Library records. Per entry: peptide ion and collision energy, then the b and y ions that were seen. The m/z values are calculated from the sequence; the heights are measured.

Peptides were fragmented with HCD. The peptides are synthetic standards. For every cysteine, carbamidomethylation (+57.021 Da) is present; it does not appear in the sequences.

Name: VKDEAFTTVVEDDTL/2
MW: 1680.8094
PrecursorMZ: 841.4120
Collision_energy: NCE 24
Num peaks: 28
132.102 7 y1
228.171 9 b2
233.150 58 y2
343.198 5 b3
348.177 7 y3
463.203 13 y4
496.258 4 b9^2
543.277 24 b5
545.793 3 b10^2
592.246 43 y5
610.314 3 b11^2
667.827 7 b12^2
690.346 50 b6
691.314 69 y6
725.341 29 b13^2
775.865 71 b14^2
790.383 17 y7
791.393 38 b7
891.431 12 y8
892.441 39 b8
991.509 100 b9
1090.578 79 b10
1139.547 8 y10
1219.620 29 b11
1334.647 19 b12
1449.674 36 b13
1454.653 2 y13
1550.722 6 b14

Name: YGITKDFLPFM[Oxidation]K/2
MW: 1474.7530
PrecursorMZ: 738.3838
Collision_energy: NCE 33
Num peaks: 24
147.113 24 y1
221.092 24 b2
294.148 41 y2
334.176 14 b3
435.224 14 b4
441.217 14 y3
518.279 5 b9^2
521.276 5 y8^2
538.269 100 y4
563.319 5 b5
571.799 14 y9^2
628.341 5 y10^2
651.353 11 y5
656.852 14 y11^2
678.346 14 b6
798.422 11 y6
825.414 16 b7
913.449 19 y7
938.498 46 b8
1035.551 5 b9
1041.544 16 y8
1142.591 16 y9
1182.619 11 b10
1329.655 5 b11

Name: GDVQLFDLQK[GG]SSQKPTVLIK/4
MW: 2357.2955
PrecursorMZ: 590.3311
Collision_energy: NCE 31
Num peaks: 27
147.113 28 y1
173.056 29 b2
260.197 16 y2
272.124 26 b3
335.729 8 y6^2
373.281 13 y3
400.183 11 b4
448.273 5 y11^3
507.321 14 y9^2
513.267 10 b5
528.654 13 y13^3
550.837 37 y10^2
566.996 5 y14^3
616.019 53 y15^3
653.714 26 y16^3
670.450 44 y6
671.906 70 y11^2
696.400 6 y17^3
700.376 7 b18^3
735.936 58 y12^2
792.478 70 y13^2
798.545 8 y7
849.991 100 y14^2
923.525 67 y15^2
980.067 22 y16^2
1013.635 6 y9
1100.667 12 y10

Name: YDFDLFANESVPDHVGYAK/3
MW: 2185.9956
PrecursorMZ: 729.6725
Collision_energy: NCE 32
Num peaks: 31
147.113 10 y1
218.150 5 y2
279.098 31 b2
337.685 3 y6^2
381.213 2 y3
426.166 3 b3
438.235 15 y4
443.725 21 y8^2
493.259 1 y9^2
537.303 13 y5
541.193 12 b4
654.277 6 b5
658.318 3 y12^2
674.362 25 y6
693.836 3 y13^2
767.370 2 y14^2
789.389 12 y7
801.345 5 b6
823.912 1 y15^2
872.383 3 b7
881.426 2 y16^2
886.442 100 y8
954.960 1 y17^2
985.510 6 y9
1072.542 12 y10
1115.468 2 b9
1201.585 4 y11
1202.500 1 b10
1315.628 6 y12
1386.665 3 y13
1533.733 2 y14

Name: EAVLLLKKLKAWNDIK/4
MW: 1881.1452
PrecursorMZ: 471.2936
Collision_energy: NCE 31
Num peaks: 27
147.113 36 y1
201.087 5 b2
260.197 100 y2
300.155 2 b3
375.224 2 y3
413.239 1 b4
415.256 3 y10^3
437.743 3 y7^2
452.950 14 y11^3
489.267 6 y4
490.645 47 y12^3
494.285 5 y8^2
528.340 75 y13^3
541.659 9 b14^3
558.332 19 y9^2
561.362 22 y14^3
579.354 3 b15^3
585.041 4 y15^3
622.380 20 y10^2
675.346 7 y5
678.922 28 y11^2
735.464 23 y12^2
746.383 11 y6
792.006 8 y13^2
874.478 4 y7
987.562 4 y8
1115.657 2 y9

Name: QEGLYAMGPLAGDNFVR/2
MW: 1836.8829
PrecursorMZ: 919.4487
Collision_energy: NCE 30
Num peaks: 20
175.119 12 y1
258.108 17 b2
274.187 2 y2
315.130 19 b3
421.256 2 y3
428.214 11 b4
494.764 2 y9^2
535.299 29 y4
591.277 2 b5
662.314 2 b6
707.347 20 y6
778.384 14 y7
891.468 5 y8
988.521 45 y9
1045.542 100 y10
1176.583 62 y11
1247.620 55 y12
1410.683 37 y13
1523.767 2 y14
1580.789 9 y15

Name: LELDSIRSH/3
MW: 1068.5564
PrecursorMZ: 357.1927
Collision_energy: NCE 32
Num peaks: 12
156.077 42 y1
243.109 14 y2
243.134 10 b2
256.651 3 y4^2
300.167 20 y5^2
357.680 16 y6^2
399.210 19 y3
414.222 9 y7^2
512.294 18 y4
599.326 60 y5
714.353 100 y6
827.437 6 y7

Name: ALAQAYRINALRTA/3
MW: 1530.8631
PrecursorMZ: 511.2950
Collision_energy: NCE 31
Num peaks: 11
185.128 20 b2
256.166 3 b3
457.780 2 y8^2
460.288 1 y4
531.325 1 y5
539.312 12 y9^2
574.830 34 y10^2
638.860 37 y11^2
645.368 2 y6
674.378 100 y12^2
730.920 4 y13^2